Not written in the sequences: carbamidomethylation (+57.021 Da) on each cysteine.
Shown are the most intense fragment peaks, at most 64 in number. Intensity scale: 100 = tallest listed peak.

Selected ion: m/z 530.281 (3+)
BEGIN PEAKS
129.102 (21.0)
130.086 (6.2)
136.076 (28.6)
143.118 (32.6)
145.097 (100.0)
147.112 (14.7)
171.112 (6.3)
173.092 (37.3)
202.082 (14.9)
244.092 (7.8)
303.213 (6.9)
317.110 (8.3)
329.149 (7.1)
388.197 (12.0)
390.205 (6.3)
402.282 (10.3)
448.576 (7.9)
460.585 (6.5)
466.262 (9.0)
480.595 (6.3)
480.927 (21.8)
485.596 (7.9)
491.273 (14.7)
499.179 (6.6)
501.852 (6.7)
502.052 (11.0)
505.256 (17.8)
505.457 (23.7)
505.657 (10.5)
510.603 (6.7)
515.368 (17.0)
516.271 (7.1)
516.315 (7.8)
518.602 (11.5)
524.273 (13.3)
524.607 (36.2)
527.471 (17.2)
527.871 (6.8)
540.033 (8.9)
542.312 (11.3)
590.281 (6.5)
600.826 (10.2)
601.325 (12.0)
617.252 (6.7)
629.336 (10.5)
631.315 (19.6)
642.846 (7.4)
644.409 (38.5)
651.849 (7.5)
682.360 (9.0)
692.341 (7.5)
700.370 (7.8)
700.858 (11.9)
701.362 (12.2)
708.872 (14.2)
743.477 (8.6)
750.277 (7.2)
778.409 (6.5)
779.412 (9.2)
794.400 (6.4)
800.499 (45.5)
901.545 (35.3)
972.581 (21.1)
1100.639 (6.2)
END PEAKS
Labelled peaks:
147.112	y1
303.213	y2
402.282	y3
515.368	y4
644.409	y5
743.477	y6
800.499	y7
901.545	y8
972.581	y9
1100.639	y10
651.849	y12 2+
708.872	y13 2+
173.092	b2
617.252	b6
129.102	y1-H2O
130.086	y1-NH3
542.312	y10-NH3 2+
642.846	y12-H2O 2+
145.097	a2
524.273	prec-H2O 3+
524.607	prec-NH3 3+
202.082	internal NS
244.092	internal DQ
317.110	internal NSD
Top hit: TANSDQATGVEIVRK (0.99)
Modifications: none; Molecular formula: C65H113N21O25; Calculated mass: 1587.8216 Da; Matched intensity: 53%; Cleavages seen: 12 of 14; Precursor neutral mass: 1587.821 Da

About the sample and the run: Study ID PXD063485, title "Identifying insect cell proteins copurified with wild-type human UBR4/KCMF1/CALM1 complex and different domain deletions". The sample was obtained from Trichoplusia ni. Conditions of this sample: strain: High Five cells; material: purified recombinant human UBR4/KCMF1/CALM1 complex with copurified insect proteins; extract: HisTrap affinity and size-exclusion purification. Digest: trypsin. MS2 spectra: HCD, acquired on Orbitrap Exploris 480.